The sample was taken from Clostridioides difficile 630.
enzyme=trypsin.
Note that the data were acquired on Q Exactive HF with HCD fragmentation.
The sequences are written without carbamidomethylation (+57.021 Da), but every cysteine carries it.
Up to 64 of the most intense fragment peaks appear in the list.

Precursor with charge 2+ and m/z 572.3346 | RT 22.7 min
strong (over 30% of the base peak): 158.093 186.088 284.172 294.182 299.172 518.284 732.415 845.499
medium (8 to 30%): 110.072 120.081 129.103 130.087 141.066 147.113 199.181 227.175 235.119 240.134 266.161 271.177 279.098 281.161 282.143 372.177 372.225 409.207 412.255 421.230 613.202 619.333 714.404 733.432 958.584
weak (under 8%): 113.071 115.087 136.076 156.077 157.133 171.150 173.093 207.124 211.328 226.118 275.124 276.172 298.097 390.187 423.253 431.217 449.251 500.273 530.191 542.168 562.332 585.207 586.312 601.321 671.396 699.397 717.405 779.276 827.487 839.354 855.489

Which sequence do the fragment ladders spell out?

The precursor appears at m/z 572.3346 with charge 2+; its neutral mass is 1142.655 Da.

Reading from the C-terminal end, the y series starts at water plus a proton (19.018):
y1 147.113: +128.095 = K
y2 284.172: +137.059 = H
y3 421.230: +137.058 = H
y4 518.284: +97.054 = P
y5 619.333: +101.049 = T
y6 732.415: +113.082 = L/I
y7 845.499: +113.084 = L/I
y8 958.584: +113.085 = L/I
From the last y ion to the whole peptide (MH+): 185.08 = a gap, perhaps A + N, or G + Q

b series, reading in from the N-terminus, initial value a proton (1.007):
b2 186.088: +185.081 = a gap, perhaps A + N, or G + Q
b3 299.172: +113.084 = L/I
b4 412.255: +113.083 = L/I

Sequence with mass gaps: [gap 185.081]LLLTPHHK. Any L could be I.

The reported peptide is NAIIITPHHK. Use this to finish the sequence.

The gap of 185.081 is NA, calculated 185.080.
Total: 1142.656 Da calculated, 1142.655 Da from the precursor.

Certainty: almost certain, 99%
Peak identities: 110.072 is imm(H), 129.103 is y1-H2O, 130.087 is y1-NH3, 147.113 is y1, 158.093 is a2, 186.088 is b2, 199.181 is internal-II-CO, 207.124 is internal-PH-CO, 227.175 is internal-II, 235.119 is internal-PH, 266.161 is y2-H2O, 271.177 is a3, 275.124 is internal-HH, 281.161 is b3-H2O, 282.143 is b3-NH3, 284.172 is y2, 299.172 is b3, 372.177 is internal-PHH, 412.255 is b4, 421.230 is y3, 423.253 is y7²⁺, 449.251 is internal-ITPH, 500.273 is y4-H2O, 518.284 is y4, 601.321 is y5-H2O, 619.333 is y5, 714.404 is y6-H2O, 732.415 is y6, 827.487 is y7-H2O, 845.499 is y7, 958.584 is y8